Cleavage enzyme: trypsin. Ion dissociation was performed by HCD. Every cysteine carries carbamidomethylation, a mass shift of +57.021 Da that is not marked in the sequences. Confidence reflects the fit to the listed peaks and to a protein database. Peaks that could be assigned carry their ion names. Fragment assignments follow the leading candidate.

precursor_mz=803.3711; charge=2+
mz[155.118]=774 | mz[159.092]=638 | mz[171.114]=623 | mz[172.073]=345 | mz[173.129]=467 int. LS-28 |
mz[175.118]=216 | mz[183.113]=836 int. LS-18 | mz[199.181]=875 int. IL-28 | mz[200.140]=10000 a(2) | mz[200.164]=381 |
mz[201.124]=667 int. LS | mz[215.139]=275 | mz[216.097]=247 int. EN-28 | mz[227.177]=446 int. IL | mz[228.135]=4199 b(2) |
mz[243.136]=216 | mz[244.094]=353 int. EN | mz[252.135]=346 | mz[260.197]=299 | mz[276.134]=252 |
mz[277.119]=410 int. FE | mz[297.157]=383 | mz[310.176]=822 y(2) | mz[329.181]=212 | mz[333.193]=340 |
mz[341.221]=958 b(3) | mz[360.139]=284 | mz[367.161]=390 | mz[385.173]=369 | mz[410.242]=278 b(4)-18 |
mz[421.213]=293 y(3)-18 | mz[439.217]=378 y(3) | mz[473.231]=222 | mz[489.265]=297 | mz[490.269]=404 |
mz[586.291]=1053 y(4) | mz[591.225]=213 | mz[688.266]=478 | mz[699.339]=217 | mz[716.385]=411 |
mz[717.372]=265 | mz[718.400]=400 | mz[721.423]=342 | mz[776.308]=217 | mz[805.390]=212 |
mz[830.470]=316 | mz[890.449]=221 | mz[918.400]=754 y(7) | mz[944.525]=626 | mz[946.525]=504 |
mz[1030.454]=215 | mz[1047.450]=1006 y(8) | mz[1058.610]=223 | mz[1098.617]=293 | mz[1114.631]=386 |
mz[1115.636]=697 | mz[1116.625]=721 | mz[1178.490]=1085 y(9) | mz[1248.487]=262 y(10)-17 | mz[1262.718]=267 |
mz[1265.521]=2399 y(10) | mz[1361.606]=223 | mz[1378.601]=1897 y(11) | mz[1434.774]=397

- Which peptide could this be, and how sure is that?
  NILSMENSMFEYK, probability 0.99

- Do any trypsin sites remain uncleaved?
  None present.

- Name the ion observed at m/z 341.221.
  At m/z 341.221 the ion is b(3), which denotes the first 3 residues (NIL), charge 1+.

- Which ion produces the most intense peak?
  m/z 200.140 is a(2): the first 2 residues (NI), charge 1+, minus CO.